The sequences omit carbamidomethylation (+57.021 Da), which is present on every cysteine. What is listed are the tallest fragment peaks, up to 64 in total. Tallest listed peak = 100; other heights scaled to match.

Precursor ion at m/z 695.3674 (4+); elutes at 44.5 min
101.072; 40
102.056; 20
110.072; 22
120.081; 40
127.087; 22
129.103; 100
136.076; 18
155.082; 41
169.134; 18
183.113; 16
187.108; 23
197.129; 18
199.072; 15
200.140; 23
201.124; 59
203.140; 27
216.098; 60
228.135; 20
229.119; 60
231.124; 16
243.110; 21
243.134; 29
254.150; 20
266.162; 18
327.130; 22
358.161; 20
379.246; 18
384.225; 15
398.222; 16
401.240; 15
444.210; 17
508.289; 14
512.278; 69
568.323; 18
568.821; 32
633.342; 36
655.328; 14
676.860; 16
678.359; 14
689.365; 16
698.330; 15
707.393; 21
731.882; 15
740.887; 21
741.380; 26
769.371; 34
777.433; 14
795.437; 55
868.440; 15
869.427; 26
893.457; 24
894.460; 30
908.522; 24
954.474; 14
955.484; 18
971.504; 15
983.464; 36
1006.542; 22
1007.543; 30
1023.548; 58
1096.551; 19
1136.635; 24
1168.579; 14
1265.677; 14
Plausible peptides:
#1 KHLESTVLDLESQIDVANRANQNLA	99%
Molecular formula: C117H196N36O42 | Bonds covered: 12 of 24 | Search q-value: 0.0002 | Observed mass: 2777.440 Da | Residues the ladder does not order: K1-H2, S5-V7, I14-V16, A17-N23, L24-A25
Explained peaks:
  203.140 y2
  971.504 y9
  266.162 b2
  379.246 b3
  127.087 b3^3
  508.289 b4
  795.437 b7
  398.222 b7^2
  908.522 b8
  1023.548 b9
  512.278 b9^2
  1136.635 b10
  568.821 b10^2
  1265.677 b11
  633.342 b11^2
  676.860 b12^2
  740.887 b13^2
  954.474 y9-17
  1168.579 y11-17
  678.359 b6-18
  777.433 b7-18
  731.882 b13-18^2
  358.161 DLE internal
  401.240 STVL internal
  444.210 SQID internal
  101.072 immonium Q
  102.056 immonium E
  110.072 immonium H

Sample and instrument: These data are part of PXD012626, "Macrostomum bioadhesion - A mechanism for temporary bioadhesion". The sample was obtained from Macrostomum lignano. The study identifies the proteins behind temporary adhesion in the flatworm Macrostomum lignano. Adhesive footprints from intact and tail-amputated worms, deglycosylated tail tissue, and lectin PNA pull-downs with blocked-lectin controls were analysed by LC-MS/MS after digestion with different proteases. Recorded for this sample: strain: DV1; material: tail tissue; extract: deglycosylated. The protein sample was treated with Lys-N for digestion. Recorded with HCD fragmentation (instrument: Q Exactive).